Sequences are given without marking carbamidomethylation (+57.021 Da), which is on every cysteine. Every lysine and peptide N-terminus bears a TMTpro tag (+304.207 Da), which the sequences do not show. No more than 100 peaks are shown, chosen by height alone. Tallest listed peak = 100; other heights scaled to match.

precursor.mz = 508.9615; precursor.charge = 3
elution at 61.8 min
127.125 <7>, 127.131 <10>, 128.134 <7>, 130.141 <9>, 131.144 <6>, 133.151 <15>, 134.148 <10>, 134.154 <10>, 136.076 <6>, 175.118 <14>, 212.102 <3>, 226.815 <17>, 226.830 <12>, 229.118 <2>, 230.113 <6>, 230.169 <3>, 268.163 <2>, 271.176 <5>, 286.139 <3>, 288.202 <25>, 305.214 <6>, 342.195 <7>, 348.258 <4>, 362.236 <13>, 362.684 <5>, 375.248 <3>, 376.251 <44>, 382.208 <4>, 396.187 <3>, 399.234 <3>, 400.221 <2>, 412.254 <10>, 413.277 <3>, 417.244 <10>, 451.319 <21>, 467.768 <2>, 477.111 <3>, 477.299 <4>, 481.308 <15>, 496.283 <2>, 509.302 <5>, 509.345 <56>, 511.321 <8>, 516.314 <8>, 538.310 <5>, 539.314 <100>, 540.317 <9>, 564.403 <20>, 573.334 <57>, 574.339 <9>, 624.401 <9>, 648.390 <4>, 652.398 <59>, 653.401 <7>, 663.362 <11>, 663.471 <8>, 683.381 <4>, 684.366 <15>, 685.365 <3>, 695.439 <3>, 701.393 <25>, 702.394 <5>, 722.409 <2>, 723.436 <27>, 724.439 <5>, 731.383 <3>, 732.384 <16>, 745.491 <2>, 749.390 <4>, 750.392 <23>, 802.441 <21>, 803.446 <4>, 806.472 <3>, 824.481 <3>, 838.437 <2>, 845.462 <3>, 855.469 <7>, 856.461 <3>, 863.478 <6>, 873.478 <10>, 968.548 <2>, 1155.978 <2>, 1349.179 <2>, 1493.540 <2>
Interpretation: AYLATQGVEIR
Probability correct: 0.99
Lower-ranked matches: none in contention
Modifications: only the fixed ones
Calculated mass: 1523.8632 Da
Precursor mass error: -0.4 ppm
Intensity explained: 67%
Matched peaks: 127.125 reporter ion, 127.131 reporter ion, 128.134 reporter ion, 130.141 reporter ion, 131.144 reporter ion, 133.151 reporter ion, 134.148 reporter ion, 134.154 reporter ion, 136.076 Y immonium, 175.118 y1, 212.102 int. TQ-H2O, 229.118 int. VE, 230.113 int. TQ, 271.176 y2-NH3, 286.139 int. GVE, 288.202 y2, 305.214 intact tag, 342.195 y6-H2O(2+), 348.258 a1, 376.251 b1, 399.234 y3-H2O, 400.221 y3-NH3, 417.244 y3, 511.321 a2, 516.314 y4, 539.314 b2, 540.317 b2 M+1, 573.334 y5, 574.339 y5 M+1, 624.401 a3, 652.398 b3, 653.401 b3 M+1, 683.381 y6-H2O, 684.366 y6-NH3, 685.365 y6-NH3 M+1, 695.439 a4, 701.393 y6, 702.394 y6 M+1, 723.436 b4, 724.439 b4 M+1, 802.441 y7, 803.446 y7 M+1, 806.472 b5-H2O, 824.481 b5, 855.469 y8-H2O, 873.478 y8, 968.548 y9-H2O
Likely co-fragmented peptide: ATGESIVLK, charge 3, m/z 509.32; its peaks: 451.319 y1, 477.299 b2, 564.403 y2, 663.362 b4, 663.471 y3, 750.392 b5, 863.478 b6

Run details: Protein digestion was performed with trypsin. The measurements were made on Orbitrap Fusion Lumos.